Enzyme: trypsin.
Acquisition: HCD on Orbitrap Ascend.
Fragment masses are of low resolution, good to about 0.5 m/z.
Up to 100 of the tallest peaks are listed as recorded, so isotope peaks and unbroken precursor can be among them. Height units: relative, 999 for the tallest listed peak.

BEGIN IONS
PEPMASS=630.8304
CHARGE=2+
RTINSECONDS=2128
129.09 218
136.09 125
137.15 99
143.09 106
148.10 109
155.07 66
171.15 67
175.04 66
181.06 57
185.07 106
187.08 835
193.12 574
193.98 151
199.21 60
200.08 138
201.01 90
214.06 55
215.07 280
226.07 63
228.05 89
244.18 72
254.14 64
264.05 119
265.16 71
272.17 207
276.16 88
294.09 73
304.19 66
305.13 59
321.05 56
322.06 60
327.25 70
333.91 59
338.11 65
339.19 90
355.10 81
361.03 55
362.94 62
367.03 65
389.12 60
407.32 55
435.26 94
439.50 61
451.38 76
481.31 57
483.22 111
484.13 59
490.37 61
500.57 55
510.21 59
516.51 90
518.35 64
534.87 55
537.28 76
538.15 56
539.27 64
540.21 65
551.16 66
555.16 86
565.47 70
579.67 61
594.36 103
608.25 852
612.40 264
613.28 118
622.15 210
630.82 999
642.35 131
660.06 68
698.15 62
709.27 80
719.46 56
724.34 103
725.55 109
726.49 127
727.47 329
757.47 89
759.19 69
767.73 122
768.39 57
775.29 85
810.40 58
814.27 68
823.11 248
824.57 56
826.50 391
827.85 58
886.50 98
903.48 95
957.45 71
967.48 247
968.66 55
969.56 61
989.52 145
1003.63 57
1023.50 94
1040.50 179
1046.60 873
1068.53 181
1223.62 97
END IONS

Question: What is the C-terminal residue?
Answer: The residue is lysine (K).

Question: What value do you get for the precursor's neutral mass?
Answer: Computed: 1259.646 Da. Method: (m/z − 1.00728) × 2.

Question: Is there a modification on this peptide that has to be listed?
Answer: Yes, a heavy SILAC label on K12.

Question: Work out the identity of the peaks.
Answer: 155.07: y1 | 483.22: y5 | 612.40: y6 | 727.47: y7 | 826.50: y8 | 1046.60: y10 | 215.07: b2 | 272.17: b3 | 435.26: b4 | 594.36: y6-H2O | 187.08: a2 | 244.18: a3 | 407.32: a4 | 989.52: y9 or b10-H2O | 622.15: precursor-H2O^2 | 136.09: Imm-Y | 613.28: y6 iso1

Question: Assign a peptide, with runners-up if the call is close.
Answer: TLGYVDEAGTVK[Label:13C(6)15N(2)] - 99%

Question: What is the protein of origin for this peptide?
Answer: Superkiller complex protein 2 (SKIC2, Q15477), residues 1064 to 1075.

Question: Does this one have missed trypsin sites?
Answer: It has none.

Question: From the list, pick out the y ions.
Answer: y1, y5, y6, y7, y8 and y10.

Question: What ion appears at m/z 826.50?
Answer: Peak m/z 826.50 -> y8: the last 8 residues (VDEAGTVK), charge 1+.